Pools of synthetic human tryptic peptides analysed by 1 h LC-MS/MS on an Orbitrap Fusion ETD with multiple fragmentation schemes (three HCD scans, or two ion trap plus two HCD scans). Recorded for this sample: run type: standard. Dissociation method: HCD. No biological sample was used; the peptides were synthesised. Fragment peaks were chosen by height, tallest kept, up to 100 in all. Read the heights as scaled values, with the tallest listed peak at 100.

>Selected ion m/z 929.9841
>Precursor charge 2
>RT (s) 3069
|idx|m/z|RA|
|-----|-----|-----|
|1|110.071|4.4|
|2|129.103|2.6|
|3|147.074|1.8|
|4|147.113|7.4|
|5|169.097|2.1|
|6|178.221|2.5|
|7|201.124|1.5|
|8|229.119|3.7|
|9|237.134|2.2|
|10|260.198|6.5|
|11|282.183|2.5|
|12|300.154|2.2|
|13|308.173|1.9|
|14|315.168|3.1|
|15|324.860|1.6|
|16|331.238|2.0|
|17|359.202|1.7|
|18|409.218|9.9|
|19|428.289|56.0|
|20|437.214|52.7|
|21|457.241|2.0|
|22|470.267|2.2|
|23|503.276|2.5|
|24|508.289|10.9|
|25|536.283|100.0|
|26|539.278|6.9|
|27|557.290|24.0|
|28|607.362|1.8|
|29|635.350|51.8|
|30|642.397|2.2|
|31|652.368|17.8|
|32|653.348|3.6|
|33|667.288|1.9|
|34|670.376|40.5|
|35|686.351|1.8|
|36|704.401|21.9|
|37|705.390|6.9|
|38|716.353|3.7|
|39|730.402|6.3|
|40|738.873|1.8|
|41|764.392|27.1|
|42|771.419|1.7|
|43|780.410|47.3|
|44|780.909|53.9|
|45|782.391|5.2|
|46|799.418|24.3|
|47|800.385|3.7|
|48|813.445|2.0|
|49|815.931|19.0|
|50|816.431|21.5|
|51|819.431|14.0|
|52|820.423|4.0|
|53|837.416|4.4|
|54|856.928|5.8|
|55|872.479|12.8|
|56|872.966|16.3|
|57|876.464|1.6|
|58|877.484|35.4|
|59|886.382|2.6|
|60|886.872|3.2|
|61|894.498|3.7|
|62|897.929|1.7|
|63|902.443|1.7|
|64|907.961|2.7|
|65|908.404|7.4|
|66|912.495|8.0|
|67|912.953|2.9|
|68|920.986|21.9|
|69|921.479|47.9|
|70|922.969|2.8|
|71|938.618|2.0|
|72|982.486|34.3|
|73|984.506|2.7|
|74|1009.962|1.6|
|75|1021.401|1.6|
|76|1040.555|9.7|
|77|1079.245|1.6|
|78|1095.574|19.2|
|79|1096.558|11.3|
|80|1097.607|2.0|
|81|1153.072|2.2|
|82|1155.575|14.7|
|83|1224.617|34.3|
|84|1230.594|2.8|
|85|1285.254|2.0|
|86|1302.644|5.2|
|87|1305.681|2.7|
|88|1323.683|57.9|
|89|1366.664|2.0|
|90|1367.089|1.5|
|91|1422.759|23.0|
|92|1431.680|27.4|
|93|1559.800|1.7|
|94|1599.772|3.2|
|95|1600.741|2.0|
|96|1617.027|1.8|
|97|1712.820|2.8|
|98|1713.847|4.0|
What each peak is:
110.071 imm. H
129.103 y1-H2O
147.113 y1
169.097 internal PA
201.124 a2
229.119 b2
237.134 internal HV
260.198 y2
282.183 internal PAL
300.154 b3
308.173 internal AHV
331.238 y3
409.218 a4
428.289 y4
437.214 b4
508.289 a5
536.283 b5
539.278 y9-H2O²⁺
607.362 a6
635.350 b6
653.348 y11-H2O²⁺
704.401 y6
716.353 b12²⁺
764.392 b7
780.410 y13²⁺
780.909 y13²⁺ isotope
800.385 b14²⁺
815.931 y14²⁺
816.431 y14²⁺ isotope
819.431 y7
856.928 b15²⁺
872.479 y15²⁺
877.484 b8
920.986 parent-H2O²⁺
921.479 parent-NH3²⁺
982.486 y8
1040.555 b9
1095.574 y9
1155.575 b10
1224.617 y10
1302.644 b11
1305.681 y11-H2O
1323.683 y11
1422.759 y12
1431.680 b12
1559.800 y13
1599.772 b14
1712.820 b15
Sequences that fit:
- DLAHVVEIYDFEPALK 0.99
Elemental formula: C87H131N19O26; Backbone bonds with an ion: 15 of 15; Neutral mass: 1857.954 Da